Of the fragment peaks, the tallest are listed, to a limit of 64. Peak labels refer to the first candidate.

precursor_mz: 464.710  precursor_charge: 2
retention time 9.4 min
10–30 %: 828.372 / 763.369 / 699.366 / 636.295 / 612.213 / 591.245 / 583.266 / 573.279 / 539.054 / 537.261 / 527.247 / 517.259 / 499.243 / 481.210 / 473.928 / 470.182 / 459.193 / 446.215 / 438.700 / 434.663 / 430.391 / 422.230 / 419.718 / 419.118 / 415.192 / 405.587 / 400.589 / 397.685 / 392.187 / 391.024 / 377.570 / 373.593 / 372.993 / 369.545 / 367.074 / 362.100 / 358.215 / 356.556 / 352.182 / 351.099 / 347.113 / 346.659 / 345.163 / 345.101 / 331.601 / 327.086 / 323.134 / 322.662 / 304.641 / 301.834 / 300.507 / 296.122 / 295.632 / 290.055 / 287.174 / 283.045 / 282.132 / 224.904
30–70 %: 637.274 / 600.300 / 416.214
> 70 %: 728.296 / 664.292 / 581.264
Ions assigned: 581.264 is y5+ | 728.296 is y6+ | 287.174 is y3-CH4SO+ | 416.214 is y4-CH4SO+ | 517.259 is y5-CH4SO+ | 282.132 is y5-H2O++ | 664.292 is y6-CH4SO+ | 763.369 is y7-CH4SO+
Top hit: TVM[Oxidation]TEM[Oxidation]GK, probability 90%
Mods: oxidation on M3 and oxidation on M6
Chemical formula: C36H65N9O15S2
Intensity explained: 29%
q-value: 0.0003
Protein match: Cell division protein FtsZ (ftsZ, B8H080)
Location: 219-226
Taxon: Caulobacter vibrioides
Residues whose order the peaks leave open: T1-V2, T4-K8

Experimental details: Species of origin: Caulobacter vibrioides NA1000. Experimental condition: strain: NA1000; material: whole cells. Protease used: trypsin. Spectra were acquired on timsTOF Pro.